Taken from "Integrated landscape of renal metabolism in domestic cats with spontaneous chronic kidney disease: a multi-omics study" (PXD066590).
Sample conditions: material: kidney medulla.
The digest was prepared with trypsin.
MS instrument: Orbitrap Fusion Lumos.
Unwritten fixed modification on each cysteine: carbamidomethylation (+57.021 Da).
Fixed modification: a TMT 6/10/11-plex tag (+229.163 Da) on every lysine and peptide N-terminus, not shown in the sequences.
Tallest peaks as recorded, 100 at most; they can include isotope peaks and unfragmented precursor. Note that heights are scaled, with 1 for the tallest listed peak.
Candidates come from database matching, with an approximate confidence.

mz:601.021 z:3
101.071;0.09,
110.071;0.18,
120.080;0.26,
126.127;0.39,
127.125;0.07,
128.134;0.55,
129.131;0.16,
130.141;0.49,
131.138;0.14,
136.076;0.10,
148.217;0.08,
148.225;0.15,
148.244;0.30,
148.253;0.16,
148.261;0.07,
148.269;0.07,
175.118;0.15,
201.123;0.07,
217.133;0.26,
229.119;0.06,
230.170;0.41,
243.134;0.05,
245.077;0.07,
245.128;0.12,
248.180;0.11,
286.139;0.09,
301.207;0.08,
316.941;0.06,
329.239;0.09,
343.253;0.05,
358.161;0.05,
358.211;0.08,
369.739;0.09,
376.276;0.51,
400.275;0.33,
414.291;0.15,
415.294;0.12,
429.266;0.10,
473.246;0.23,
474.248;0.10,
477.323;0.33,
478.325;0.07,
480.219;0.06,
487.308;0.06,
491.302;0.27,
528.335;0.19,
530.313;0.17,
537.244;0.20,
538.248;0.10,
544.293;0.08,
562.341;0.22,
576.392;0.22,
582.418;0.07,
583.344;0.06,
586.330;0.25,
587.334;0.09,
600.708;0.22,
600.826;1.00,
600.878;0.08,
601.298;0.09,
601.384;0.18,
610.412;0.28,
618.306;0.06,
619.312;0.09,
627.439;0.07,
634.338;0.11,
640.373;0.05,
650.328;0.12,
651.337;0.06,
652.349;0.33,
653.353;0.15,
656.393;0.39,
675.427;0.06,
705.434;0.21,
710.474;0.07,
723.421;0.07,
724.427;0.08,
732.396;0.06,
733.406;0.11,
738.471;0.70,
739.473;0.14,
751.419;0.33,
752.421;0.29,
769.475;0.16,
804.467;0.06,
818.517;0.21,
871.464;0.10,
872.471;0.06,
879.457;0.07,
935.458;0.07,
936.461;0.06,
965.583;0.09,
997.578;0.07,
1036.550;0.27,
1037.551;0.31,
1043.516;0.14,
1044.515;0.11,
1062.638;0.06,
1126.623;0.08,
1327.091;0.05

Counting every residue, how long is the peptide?
It has 12 residues.

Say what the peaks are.
376.276 = y1 +K | 491.302 = y2 +D | 562.341 = y3 +A | 675.427 = y4 +L | 804.467 = y5 +E | 429.266 = b2 +QA | 528.335 = b3 +V | 656.393 = b4 +Q | 769.475 = b5 +I | 997.578 = b7 +LD | 1126.623 = b8 +E | 101.071 = Q immonium | 230.170 = intact tag | 126.127 = reporter | 127.125 = reporter | 128.134 = reporter | 129.131 = reporter | 130.141 = reporter | 131.138 = reporter

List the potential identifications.
  QAVQILDELADK	0.99

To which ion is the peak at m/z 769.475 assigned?
The signal at m/z 769.475 is annotated b5: the first 5 residues (QAVQI), charge 1+.

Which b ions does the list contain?
b2, b3, b4, b5, b7 and b8.